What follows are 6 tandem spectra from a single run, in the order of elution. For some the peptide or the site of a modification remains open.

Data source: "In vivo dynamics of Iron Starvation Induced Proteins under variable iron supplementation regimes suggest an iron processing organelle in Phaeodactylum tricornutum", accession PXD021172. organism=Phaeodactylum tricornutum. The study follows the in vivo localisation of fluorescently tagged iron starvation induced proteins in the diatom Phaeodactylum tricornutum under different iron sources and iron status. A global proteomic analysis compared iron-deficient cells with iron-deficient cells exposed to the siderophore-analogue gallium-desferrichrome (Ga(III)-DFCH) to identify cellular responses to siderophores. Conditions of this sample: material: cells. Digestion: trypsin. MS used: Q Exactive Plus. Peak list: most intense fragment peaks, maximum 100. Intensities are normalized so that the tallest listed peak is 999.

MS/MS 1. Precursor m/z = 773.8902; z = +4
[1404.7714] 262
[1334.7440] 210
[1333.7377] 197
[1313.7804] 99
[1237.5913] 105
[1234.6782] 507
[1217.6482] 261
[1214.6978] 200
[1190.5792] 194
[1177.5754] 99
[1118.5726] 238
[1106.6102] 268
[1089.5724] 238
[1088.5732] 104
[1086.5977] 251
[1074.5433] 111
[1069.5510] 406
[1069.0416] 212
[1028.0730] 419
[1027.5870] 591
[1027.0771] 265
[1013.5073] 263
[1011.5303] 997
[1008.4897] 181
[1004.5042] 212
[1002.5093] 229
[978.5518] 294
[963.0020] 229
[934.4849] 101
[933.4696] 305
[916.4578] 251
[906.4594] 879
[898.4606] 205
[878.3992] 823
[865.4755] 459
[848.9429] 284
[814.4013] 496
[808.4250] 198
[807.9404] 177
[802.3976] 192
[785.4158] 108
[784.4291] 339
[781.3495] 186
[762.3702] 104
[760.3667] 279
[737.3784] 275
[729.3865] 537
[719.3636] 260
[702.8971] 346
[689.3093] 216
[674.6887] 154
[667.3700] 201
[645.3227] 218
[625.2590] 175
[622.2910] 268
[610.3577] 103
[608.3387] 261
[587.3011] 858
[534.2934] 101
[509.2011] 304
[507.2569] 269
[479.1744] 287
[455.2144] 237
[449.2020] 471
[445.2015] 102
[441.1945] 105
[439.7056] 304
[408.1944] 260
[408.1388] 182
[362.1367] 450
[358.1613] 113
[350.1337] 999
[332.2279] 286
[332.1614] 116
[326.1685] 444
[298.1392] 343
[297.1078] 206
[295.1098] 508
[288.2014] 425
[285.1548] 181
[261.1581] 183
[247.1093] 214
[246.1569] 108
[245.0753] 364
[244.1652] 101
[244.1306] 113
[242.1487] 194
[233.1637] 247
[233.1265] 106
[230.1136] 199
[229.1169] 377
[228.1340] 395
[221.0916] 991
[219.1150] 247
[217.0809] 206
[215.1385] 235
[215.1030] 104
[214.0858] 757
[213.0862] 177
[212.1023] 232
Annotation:
332.23  y3 +GKK
608.34  y5 +FE
737.38  y6 +E
865.48  y7 +K
978.55  y8 +L
1106.61  y9 +Q
1234.68  y10 +Q
1333.74  y11 +V
667.37  y11^2+
1404.77  y12 +A
702.90  y12^2+
784.43  y13^2+ +Y
848.94  y14^2+ +E
906.46  y15^2+ +D
963.00  y16^2+ +I
1011.53  y17^2+ +P
674.69  y17^3+
1069.04  y18^2+ +D
1118.57  y19^2+ +V
221.09  b2 +GY
350.13  b3 +E
449.20  b4 +V
719.36  y6-H2O
1217.65  y10-NH3
1002.51  y17-H2O^2+
326.17  int(DPI)
358.16  int(IDE)
362.14  int(M[+15.9949]VD)
408.14  int(DEY)
408.19  int(LFM[+15.9949])
441.19  int(DPID)
455.21  int(PIDE)
479.17  int(DEYA)
509.20  int(FM[+15.9949]VD)
689.31  int(PIDEYA)
1069.55  y18^2+ isotope
1334.74  y11 isotope
Putative peptide: GYEVLFM[+15.9949]VDPIDEYAVQQLKEFEGKK via the M+1 peak
Confidence in the match: very strong, 99%
Share of listed intensity explained: 45%; Bond coverage: 19 of 25; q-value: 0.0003; From protein: Heat shock protein 90 (Q5DK78)

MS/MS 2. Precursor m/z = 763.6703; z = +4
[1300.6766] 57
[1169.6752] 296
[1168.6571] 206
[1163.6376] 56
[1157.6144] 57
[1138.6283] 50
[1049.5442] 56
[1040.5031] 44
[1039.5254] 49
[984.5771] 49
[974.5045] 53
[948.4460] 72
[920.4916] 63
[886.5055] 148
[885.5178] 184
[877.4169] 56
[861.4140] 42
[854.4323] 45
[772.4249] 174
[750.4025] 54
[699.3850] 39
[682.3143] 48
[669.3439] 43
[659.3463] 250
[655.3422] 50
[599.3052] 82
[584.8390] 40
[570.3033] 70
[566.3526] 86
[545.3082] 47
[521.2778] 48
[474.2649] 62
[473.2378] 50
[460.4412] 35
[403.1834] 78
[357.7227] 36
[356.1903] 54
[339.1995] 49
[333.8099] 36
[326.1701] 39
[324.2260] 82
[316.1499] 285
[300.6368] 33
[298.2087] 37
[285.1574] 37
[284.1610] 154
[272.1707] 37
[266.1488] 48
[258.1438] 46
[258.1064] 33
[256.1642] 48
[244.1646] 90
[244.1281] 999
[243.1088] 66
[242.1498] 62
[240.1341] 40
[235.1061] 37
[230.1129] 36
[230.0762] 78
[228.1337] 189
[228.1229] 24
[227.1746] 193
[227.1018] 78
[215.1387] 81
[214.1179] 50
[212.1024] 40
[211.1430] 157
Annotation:
474.26  y4
545.31  y5 +A
659.35  y6 +N
772.42  y7 +I
885.52  y8 +I
984.58  y9 +V
1168.66  y11 +PS
584.84  y11^2+
256.16  b3 +VVG
1039.53  b11-H2O
1138.63  b12-H2O
Putative peptide: VVGIDLGTTNSVVAAIEGGQPSVIINAEGLR via the M+2 peak
Confidence in the match: strong, 90%
Share of listed intensity explained: 19%; Bond coverage: 8 of 30; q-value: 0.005; From protein: Chaperone protein dnaK (dnaK, A0T0H7)

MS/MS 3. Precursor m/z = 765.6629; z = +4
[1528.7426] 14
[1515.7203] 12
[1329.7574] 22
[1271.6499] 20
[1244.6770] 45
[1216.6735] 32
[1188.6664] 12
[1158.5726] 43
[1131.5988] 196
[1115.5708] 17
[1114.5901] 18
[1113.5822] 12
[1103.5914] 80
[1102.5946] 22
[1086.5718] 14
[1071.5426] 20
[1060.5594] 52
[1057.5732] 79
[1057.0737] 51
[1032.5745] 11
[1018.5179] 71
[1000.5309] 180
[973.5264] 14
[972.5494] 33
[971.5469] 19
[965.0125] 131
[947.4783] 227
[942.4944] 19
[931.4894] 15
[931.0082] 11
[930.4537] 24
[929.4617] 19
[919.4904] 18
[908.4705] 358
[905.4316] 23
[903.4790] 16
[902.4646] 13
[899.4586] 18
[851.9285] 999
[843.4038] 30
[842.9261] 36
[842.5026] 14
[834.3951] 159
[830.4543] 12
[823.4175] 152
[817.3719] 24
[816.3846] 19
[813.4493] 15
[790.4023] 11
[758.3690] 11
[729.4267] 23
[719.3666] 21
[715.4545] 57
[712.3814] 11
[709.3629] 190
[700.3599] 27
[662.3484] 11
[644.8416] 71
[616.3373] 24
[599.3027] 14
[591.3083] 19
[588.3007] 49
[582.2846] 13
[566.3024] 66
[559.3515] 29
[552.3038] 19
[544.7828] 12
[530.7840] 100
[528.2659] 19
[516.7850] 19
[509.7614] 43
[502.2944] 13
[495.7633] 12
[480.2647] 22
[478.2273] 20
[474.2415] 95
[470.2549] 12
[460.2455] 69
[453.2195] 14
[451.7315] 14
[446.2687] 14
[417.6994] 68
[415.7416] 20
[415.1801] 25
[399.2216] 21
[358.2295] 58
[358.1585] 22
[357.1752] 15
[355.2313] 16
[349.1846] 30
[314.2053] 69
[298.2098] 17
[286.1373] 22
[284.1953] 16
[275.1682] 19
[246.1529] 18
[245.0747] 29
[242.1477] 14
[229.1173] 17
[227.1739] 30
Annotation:
246.15  y2 +AR
446.27  y4 +TV
559.35  y5 +L
715.45  y6 +R
358.23  y6^2+
415.74  y7^2+ +D
480.26  y8^2+ +E
544.78  y9^2+ +E
588.30  y10^2+ +S
644.84  y11^2+ +L
709.36  y12^2+ +E
823.42  y14^2+ +ID
851.93  y15^2+ +G
908.47  y16^2+ +L
965.01  y17^2+ +I
1000.53  y18^2+ +A
1057.07  y19^2+ +I
349.18  b2 +[+57.0215]-YK
478.23  b3 +E
591.31  b4 +L
719.37  b5 +Q
834.40  b6 +D
417.70  b6^2+
947.48  b7 +I
474.24  b7^2+
1060.56  b8 +I
530.78  b8^2+
1131.60  b9 +A
566.30  b9^2+
1244.68  b10 +I
1115.57  b19^2+
813.45  y7-NH3
942.49  y8-NH3
1071.54  y9-NH3
1158.57  y10-NH3
1271.65  y11-NH3
700.36  y12-H2O^2+
1515.72  y13-NH3
758.37  y13-NH3^2+
842.93  y15-H2O^2+
899.46  y16-H2O^2+
816.38  b6-H2O
817.37  b6-NH3
929.46  b7-H2O
930.45  b7-NH3
1113.58  b9-H2O
227.17  int(II)
229.12  int(DI)
242.15  int(LQ)
245.07  int(DE)
284.20  int(ILG)
286.14  int(GID)
298.21  int(IIA)
314.21  int(LTV)
355.23  int(AILG)
357.18  int(LQD)
358.16  int(IDE)
399.22  int(LGID)
415.18  int(GIDE)
470.25  int(LQDI)
1057.57  y19^2+ isotope
Putative peptide: [+57.0215]-YKELQDIIAILGIDELSEEDRLTVAR
Confidence in the match: moderate, 70%

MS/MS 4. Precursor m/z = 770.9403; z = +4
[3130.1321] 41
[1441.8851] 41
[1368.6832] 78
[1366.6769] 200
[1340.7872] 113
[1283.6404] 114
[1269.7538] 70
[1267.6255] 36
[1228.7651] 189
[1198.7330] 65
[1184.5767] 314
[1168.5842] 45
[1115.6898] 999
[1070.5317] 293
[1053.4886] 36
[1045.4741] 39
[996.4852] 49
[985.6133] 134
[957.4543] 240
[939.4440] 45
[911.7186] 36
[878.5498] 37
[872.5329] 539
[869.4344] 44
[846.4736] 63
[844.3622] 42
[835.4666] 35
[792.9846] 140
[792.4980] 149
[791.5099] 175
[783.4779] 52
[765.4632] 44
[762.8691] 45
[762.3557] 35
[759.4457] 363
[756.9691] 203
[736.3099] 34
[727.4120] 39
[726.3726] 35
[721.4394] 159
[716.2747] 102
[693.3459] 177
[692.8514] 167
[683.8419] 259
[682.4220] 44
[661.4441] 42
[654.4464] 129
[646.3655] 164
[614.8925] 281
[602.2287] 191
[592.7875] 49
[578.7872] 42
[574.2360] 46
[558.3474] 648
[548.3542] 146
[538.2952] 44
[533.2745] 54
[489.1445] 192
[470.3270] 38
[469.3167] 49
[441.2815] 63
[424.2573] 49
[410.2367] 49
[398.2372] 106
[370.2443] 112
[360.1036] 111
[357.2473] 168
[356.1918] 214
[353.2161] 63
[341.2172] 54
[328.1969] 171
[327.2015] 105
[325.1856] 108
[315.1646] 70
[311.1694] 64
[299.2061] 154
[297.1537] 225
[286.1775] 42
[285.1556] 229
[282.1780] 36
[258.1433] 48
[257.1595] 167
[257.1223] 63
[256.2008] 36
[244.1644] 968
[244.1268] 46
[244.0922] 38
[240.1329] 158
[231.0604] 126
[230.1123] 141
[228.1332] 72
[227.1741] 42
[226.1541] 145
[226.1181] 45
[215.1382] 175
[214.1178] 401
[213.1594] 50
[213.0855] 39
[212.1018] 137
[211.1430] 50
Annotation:
244.16  y2 +PK
357.25  y3 +L
470.33  y4 +L
654.45  y6 +AI
791.51  y7 +H
1115.69  y10 +PNI
558.35  y10^2+
1228.77  y11 +L
614.89  y11^2+
1441.89  y14 +GGV
721.44  y14^2+
756.97  y15^2+ +A
792.50  y16^2+ +A
231.06  b2 +N[+0.9840]D
360.10  b3 +E
489.14  b4 +E
602.23  b5 +L
716.27  b6 +N
844.36  b7 +K
957.45  b8 +L
1070.53  b9 +L
1184.58  b11 +GG
592.79  b11^2+
1283.64  b12 +V
692.85  b13^2+ +T
226.15  y2-H2O
939.44  b8-H2O
1366.68  b13-H2O
683.84  b13-H2O^2+
574.24  a5
211.14  int(LP)
212.10  int(PN)
213.16  int(VL)
214.12  int(GGV)
215.14  int(TI)
227.17  int(LL)
228.13  int(LN)
240.13  int(GVT-H2O)
257.12  int(AAGG)
258.14  int(GVT)
285.16  int(AGGV)
286.18  int(TIA)
315.16  int(GGVT)
325.19  int(LPN)
327.20  int(LGGV)
341.22  int(LLGG)
424.26  int(VLPN)
646.37  int(PNIHAI)
Putative peptide: N[+0.9840]DEELNKLLGGVTIAAGGVLPNIHAILLPK
Confidence in the match: very strong, 98%
Precursor mass error: +1.3 ppm; Share of listed intensity explained: 66%; Bond coverage: 21 of 29; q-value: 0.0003; From protein: Histone H2A (PTTT1_LOCUS54845, A0A8J9X9J9)

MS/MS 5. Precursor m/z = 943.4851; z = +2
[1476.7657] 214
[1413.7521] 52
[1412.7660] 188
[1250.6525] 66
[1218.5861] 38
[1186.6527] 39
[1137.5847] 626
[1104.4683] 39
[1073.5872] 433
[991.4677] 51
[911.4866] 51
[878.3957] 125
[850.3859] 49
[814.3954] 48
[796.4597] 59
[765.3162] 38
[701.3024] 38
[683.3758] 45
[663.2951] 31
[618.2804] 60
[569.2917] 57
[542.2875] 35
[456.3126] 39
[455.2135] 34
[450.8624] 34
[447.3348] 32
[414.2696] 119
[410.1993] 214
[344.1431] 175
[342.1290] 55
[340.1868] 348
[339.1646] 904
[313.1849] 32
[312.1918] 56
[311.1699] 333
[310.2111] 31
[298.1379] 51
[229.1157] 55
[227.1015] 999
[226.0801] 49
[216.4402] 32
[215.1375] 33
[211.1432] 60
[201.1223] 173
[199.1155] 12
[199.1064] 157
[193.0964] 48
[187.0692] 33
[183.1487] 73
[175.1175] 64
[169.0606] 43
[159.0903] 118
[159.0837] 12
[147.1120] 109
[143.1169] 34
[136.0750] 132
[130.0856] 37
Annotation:
147.11  y1 +K
683.38  y5
796.46  y6 +L
911.49  y7 +D
1137.58  y9 +PE
569.29  y9^2+
1250.65  y10 +I
1476.77  y12 +PE
169.06  b2 +AN[-17.0265]
226.08  b3 +G
339.16  b4 +L
410.20  b5 +A
130.09  y1-NH3
456.31  y4-CH4SO
1073.59  y9-CH4SO
1412.77  y12-CH4SO
618.28  b7-H2O
311.17  a4
298.14  int(APE)
340.19  int(PEI)
342.13  int(PED)
455.21  int(IPED)
136.08  immonium Y
Putative peptide: AN[-17.0265]GLAPEIPEDLYM[+15.9949]LIK
Confidence in the match: moderate, 75%

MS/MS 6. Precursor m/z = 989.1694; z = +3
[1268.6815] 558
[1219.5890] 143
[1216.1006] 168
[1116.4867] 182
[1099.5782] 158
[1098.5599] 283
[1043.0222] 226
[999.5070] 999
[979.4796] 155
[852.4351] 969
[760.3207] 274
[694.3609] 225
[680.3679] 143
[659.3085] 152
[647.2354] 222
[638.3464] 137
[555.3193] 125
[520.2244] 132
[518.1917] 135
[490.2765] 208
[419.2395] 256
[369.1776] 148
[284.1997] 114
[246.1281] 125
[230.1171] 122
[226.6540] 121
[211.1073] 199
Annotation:
419.24  y3 +PFR
490.28  y4 +A
694.36  y6 +GF
852.44  y8 +GT
999.51  y9 +F
1098.56  y10 +V
1268.68  y12 +GL
518.19  b4
647.24  b5 +E
760.32  b6 +I
1116.49  b9 +IEN
246.13  a2
Putative peptide: C[+57.0215]LEDEIIENPVVGDIGLVFGTGFAPFR via the M+1 peak
Confidence in the match: strong, 90%
Share of listed intensity explained: 66%; Bond coverage: 11 of 26; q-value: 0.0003; From protein: enoyl-CoA hydratase (PTTT1_LOCUS37933, A0A8J9SSE8)